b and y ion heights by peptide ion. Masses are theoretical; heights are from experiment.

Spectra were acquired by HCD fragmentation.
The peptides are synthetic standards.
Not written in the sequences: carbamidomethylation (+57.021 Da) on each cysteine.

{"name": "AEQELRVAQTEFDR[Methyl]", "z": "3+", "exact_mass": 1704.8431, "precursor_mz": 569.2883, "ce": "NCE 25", "peak_list": [[189.135, 4, "y1"], [201.087, 23, "b2"], [304.162, 2, "y2"], [329.146, 5, "b3"], [341.164, 2, "y5^2"], [364.190, 6, "b6^2"], [405.193, 1, "y6^2"], [413.725, 4, "b7^2"], [449.243, 3, "b8^2"], [451.230, 12, "y3"], [458.188, 3, "b4"], [513.272, 3, "b9^2"], [563.796, 2, "b10^2"], [568.296, 10, "y9^2"], [580.273, 9, "y4"], [624.838, 22, "y10^2"], [681.320, 20, "y5"], [689.360, 44, "y11^2"], [727.373, 4, "b6"], [753.389, 100, "y12^2"], [809.379, 11, "y6"], [817.910, 5, "y13^2"], [826.442, 3, "b7"], [880.416, 4, "y7"], [897.479, 6, "b8"], [979.484, 1, "y8"], [1025.537, 2, "b9"]]}

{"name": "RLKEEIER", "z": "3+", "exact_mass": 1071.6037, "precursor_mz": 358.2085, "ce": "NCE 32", "peak_list": [[175.119, 93, "y1"], [199.647, 2, "b3^2"], [209.126, 2, "y3^2"], [264.169, 26, "b4^2"], [270.192, 76, "b2"], [304.162, 89, "y2"], [328.690, 7, "b5^2"], [385.232, 2, "b6^2"], [398.287, 58, "b3"], [417.246, 100, "y3"], [458.759, 2, "y7^2"], [527.330, 14, "b4"], [546.288, 69, "y4"], [656.373, 16, "b5"], [675.331, 29, "y5"], [803.426, 4, "y6"], [916.510, 2, "y7"]]}

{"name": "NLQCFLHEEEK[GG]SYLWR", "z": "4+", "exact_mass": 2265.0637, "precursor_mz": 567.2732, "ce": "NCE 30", "peak_list": [[175.119, 31, "y1"], [228.134, 47, "b2"], [319.176, 5, "y4^2"], [356.193, 11, "b3"], [361.198, 61, "y2"], [474.282, 80, "y3"], [483.761, 18, "y6^2"], [548.283, 22, "y7^2"], [637.346, 76, "y4"], [637.633, 33, "y13^3"], [677.325, 15, "y9^2"], [680.320, 17, "y14^3"], [724.378, 100, "y5"], [745.855, 35, "y10^2"], [802.397, 17, "y11^2"], [875.931, 25, "y12^2"], [955.946, 26, "y13^2"], [966.516, 9, "y6"], [1095.558, 44, "y7"], [1224.601, 5, "y8"]]}